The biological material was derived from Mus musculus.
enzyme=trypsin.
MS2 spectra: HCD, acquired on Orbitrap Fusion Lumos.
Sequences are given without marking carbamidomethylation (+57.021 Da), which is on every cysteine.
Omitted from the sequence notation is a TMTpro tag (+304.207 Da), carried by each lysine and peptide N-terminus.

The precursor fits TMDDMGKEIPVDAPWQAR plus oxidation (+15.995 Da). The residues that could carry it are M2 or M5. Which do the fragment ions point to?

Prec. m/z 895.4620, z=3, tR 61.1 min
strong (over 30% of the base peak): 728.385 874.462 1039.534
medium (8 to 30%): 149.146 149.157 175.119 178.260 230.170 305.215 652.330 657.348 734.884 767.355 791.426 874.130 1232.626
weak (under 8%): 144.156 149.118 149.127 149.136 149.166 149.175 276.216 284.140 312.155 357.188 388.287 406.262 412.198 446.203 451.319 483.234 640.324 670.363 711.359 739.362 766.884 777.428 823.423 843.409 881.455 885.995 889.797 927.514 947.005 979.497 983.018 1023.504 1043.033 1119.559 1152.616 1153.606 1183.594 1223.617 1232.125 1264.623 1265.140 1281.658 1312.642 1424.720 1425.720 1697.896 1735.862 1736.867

The modification must be on M5, not on M2, to fit b3 at 652.330 and b4 at 767.355. The modification is placed on M5, which gives TMDDM(ox)GKEIPVDAPWQAR.

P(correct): 99%
What each peak is:
175.119 → y1
284.140 → internal-PW
305.215 → cleaved tag
312.155 → internal-PVD
357.188 → y3-17
406.262 → b1
412.198 → internal-PWQ
483.234 → internal-APWQ
640.324 → y5-17
652.330 → b3
657.348 → y5
711.359 → y6-17
728.385 → y6
739.362 → a4
766.884 → b8^2
767.355 → b4
823.423 → b9^2
843.409 → y7
874.130 → precursor-64^3
885.995 → y13^2
1039.534 → y9
1152.616 → y10
1264.623 → y11-17
1281.658 → y11